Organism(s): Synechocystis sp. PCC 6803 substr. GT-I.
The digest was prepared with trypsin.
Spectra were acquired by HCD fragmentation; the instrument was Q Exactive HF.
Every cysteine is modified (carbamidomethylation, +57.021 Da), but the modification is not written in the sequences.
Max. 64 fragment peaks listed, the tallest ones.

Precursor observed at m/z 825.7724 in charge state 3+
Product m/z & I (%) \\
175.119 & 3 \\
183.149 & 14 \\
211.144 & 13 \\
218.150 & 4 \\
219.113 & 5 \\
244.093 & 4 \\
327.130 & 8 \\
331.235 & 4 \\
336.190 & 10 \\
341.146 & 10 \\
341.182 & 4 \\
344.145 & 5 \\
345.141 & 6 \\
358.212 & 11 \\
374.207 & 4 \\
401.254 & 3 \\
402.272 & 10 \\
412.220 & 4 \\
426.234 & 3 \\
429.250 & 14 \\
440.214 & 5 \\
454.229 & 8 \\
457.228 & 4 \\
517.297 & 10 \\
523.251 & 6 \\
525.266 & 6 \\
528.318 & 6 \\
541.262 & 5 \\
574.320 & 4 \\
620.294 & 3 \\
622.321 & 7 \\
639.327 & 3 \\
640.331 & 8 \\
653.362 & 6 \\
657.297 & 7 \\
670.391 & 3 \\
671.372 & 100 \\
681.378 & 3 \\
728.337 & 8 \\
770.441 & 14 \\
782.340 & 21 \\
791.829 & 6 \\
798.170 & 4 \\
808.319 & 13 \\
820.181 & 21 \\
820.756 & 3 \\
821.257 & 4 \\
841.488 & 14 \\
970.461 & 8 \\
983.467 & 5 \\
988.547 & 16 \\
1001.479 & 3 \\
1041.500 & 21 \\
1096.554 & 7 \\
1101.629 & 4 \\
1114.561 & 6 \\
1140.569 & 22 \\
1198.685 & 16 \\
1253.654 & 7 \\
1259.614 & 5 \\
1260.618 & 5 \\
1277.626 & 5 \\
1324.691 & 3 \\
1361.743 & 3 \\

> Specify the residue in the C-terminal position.
That is lysine (K).

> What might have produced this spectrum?
ENTLTVN[+0.9840]DLIYPLFAVPGN[+0.9840]AIAK (prob. 95%)

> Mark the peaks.
internal-PL-CO 183.149, internal-PL 211.144, y2 218.150, internal-FA 219.113, b2 244.093, b3-H2O 327.130, y3 331.235, y7++ 336.190, internal-PGN[+0.9840]A 341.146, internal-N[+0.9840]DL 344.145, b3 345.141, internal-PLF 358.212, internal-IYP 374.207, y4 402.272, internal-PLFA 429.250, b4-H2O 440.214, internal-PGN[+0.9840]AI 454.229, internal-N[+0.9840]DLI 457.228, y5 517.297, internal-PGN[+0.9840]AIA 525.266, internal-PLFAV 528.318, b5-H2O 541.262, y6 574.320, b6-H2O 640.331, y7 671.372, y13++ 681.378, y8 770.441, b9-H2O 983.467, y10 988.547, b9 1001.479, b10-H2O 1096.554, y11 1101.629, b10 1114.561, y12 1198.685, b11-H2O 1259.614, b11-H2O M+1 1260.618, b11 1277.626, y13 1361.743

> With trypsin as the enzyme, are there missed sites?
None present.

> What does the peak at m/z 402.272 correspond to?
m/z 402.272 represents y4, namely the last 4 residues (AIAK), charge 1+.

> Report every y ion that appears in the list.
y2, y3, y4, y5, y6, y7, y8, y10, y11, y12 and y13.